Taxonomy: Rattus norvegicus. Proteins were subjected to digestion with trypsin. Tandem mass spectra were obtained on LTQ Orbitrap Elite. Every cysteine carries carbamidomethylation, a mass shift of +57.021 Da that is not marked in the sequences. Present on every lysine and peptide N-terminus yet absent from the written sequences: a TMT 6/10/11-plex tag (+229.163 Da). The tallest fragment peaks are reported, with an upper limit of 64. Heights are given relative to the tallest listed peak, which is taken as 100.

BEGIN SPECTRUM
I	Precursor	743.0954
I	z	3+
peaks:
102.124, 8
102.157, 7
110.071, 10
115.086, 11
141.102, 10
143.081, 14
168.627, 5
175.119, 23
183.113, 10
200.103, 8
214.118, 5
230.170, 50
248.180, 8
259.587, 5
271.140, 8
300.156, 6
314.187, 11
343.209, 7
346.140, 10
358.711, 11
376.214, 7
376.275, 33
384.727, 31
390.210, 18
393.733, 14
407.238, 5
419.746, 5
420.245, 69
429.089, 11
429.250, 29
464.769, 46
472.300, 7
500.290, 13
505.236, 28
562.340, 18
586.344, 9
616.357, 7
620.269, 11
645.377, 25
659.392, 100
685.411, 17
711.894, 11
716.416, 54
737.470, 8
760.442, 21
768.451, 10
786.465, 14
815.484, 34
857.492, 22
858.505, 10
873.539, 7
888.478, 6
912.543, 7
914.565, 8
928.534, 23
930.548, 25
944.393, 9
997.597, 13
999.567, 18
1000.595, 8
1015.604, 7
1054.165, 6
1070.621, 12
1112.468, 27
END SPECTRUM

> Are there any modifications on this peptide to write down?
The answer is no.

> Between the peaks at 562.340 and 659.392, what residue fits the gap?
The gap comes to 97.052. The residue that fits is proline (P), residue mass 97.053.

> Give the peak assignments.
214.118 -> int(AAA), 230.170 -> whole tag, 271.140 -> int(AAQ), 376.275 -> y1, 472.300 -> b2, 562.340 -> y3, 586.344 -> b3, 659.392 -> y4, 685.411 -> b4, 760.442 -> y5, 768.451 -> b5-H2O, 786.465 -> b5, 857.492 -> b6, 873.539 -> y6, 912.543 -> y7-H2O, 928.534 -> b7, 930.548 -> y7, 999.567 -> b8, 1070.621 -> b9

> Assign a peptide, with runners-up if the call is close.
ELNVTAAAAQVGLTPGEK
Certainty: near certain, 99%

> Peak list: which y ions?
y1, y3, y4, y5, y6 and y7.

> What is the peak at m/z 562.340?
The ion y3 gives the peak at m/z 562.340; it corresponds to the last 3 residues (GEK), charge 1+.

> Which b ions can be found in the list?
b2, b3, b4, b5, b6, b7, b8 and b9.